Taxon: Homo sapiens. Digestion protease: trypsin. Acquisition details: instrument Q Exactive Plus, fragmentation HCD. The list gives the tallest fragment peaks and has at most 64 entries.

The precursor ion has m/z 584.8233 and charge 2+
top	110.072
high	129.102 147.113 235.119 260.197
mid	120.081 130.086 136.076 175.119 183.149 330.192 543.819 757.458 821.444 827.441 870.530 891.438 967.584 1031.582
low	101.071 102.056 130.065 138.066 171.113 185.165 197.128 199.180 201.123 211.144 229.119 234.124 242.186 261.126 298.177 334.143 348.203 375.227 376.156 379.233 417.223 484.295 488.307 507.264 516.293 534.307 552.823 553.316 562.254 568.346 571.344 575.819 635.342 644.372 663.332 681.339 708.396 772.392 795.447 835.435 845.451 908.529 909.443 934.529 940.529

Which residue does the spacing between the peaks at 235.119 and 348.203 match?
The spacing comes out at 113.084. That corresponds to leucine or isoleucine (L/I), residue mass 113.084.

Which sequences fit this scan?
HPLSVM[Oxidation]LDLK
Estimated confidence: 0.99
Other possibilities: none found

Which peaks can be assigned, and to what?
* 110.072 = immonium H
* 129.102 = y1-18
* 130.086 = y1-17
* 147.113 = y1
* 183.149 = int(PL-28)
* 201.123 = int(LS)
* 211.144 = int(PL)
* 229.119 = int(LD)
* 235.119 = b2
* 242.186 = y2-18
* 260.197 = y2
* 261.126 = int(M[Oxidation]L)
* 298.177 = int(PLS)
* 330.192 = b3-18
* 334.143 = int(SVM[Oxidation])
* 348.203 = b3
* 375.227 = y3
* 376.156 = int(M[Oxidation]LD)
* 417.223 = b4-18
* 484.295 = y9-64^2
* 488.307 = y4
* 516.293 = y9^2
* 534.307 = b5
* 552.823 = parent-64^2
* 571.344 = y5-64
* 575.819 = parent-18^2
* 635.342 = y5
* 663.332 = b6-18
* 681.339 = b6
* 821.444 = y7
* 845.451 = b8-64
* 870.530 = y8-64
* 891.438 = b8-18
* 909.443 = b8
* 934.529 = y8
* 967.584 = y9-64
* 1031.582 = y9